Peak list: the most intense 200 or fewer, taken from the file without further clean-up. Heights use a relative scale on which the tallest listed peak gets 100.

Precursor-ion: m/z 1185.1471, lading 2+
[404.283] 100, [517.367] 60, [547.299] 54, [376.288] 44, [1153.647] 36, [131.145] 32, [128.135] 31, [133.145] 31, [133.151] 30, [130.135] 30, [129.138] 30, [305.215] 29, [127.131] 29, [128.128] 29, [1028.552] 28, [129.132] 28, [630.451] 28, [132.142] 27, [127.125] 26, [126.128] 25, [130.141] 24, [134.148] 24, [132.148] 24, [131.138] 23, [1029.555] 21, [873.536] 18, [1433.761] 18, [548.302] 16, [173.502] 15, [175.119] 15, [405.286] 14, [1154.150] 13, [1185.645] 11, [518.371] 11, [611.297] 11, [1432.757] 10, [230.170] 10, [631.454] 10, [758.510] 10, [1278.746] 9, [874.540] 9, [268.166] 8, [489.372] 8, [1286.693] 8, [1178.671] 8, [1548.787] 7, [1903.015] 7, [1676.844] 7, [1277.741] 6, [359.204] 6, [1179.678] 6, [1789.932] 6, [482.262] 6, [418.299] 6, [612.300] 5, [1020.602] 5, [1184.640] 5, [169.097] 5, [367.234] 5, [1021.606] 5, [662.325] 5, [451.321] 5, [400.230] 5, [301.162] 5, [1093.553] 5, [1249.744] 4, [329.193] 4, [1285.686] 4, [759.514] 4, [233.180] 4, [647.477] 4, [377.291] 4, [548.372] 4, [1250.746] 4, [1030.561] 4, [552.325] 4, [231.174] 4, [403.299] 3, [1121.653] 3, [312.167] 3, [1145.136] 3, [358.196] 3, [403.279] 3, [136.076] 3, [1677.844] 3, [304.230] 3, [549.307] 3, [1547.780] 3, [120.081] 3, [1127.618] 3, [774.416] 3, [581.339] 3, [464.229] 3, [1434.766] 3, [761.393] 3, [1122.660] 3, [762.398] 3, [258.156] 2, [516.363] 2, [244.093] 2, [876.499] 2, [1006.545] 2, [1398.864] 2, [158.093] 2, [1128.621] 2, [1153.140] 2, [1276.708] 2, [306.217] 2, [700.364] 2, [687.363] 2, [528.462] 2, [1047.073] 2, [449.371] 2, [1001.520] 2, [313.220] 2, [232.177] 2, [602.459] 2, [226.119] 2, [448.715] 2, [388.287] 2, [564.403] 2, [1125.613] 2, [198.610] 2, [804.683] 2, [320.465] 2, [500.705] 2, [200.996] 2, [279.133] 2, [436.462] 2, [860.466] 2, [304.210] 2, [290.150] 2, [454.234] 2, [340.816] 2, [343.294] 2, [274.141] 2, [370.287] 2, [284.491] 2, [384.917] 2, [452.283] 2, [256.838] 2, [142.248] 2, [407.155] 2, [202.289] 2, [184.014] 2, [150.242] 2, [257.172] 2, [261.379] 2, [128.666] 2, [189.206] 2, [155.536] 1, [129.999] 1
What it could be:
1. [TMTpro]-VILQDFTGVPAVVDFAAM[Oxidation]R (confidence 99%)
Modified residues: a TMTpro tag on the N-terminus and oxidation on M18
Calculated monoisotopic mass: 2368.2785 Da
Error: +0.5 ppm
Explained intensity: 80%
Measured neutral mass: 2368.280 Da
Fragment ions:
404.283	b1
517.367	b2
547.299	y5-CH4SO
376.288	a1
131.145	tag reporter
128.135	tag reporter
133.145	tag reporter
133.151	tag reporter
130.135	tag reporter
129.138	tag reporter
305.215	cleaved tag
127.131	tag reporter
128.128	tag reporter
1028.552	y10-CH4SO
129.132	tag reporter
630.451	b3
132.142	tag reporter
127.125	tag reporter
126.128	tag reporter
130.141	tag reporter
134.148	tag reporter
132.148	tag reporter
131.138	tag reporter
1029.555	y10-CH4SO isotope
873.536	b5
1433.761	y14-CH4SO isotope
548.302	y5-CH4SO isotope
175.119	y1
405.286	b1 isotope
518.371	b2 isotope
611.297	y5
1432.757	y14-CH4SO
631.454	b3 isotope
758.510	b4
1278.746	b9 isotope
874.540	b5 isotope
268.166	internal-VPA
489.372	a2
1178.671	b8
1277.741	b9
1179.678	b8 isotope
482.262	internal-PAVVD
612.300	y5 isotope
1020.602	b6
1184.640	y12-CH4SO
169.097	internal-PA
367.234	internal-VPAV
1021.606	b6 isotope
662.325	y6-CH4SO
400.230	y4-CH4SO
1249.744	a9
329.193	y3-CH4SO
1285.686	y13-CH4SO
759.514	b4 isotope
377.291	a1 isotope
1250.746	a9 isotope
1030.561	y10-CH4SO 2nd isotope
1121.653	b7
549.307	y5-CH4SO 2nd isotope
1547.780	y15-CH4SO
120.081	imm(F)
1127.618	y11-CH4SO
464.229	y4
1434.766	y14-CH4SO 2nd isotope
761.393	y7-CH4SO
1122.660	b7 isotope
762.398	y7-CH4SO isotope
258.156	y2-CH4SO
244.093	internal-QD
158.093	y1-NH3
1128.621	y11-CH4SO isotope
1153.140	precursor-CH4SO++
306.217	cleaved tag isotope
602.459	a3
860.466	y8-CH4SO
290.150	internal-FAA

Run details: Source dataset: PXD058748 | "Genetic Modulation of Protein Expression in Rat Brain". Sample organism: Rattus norvegicus. Experimental condition: material: whole brain. Peptides were generated by digestion with trypsin. Instrument = Orbitrap Fusion; fragmentation = HCD.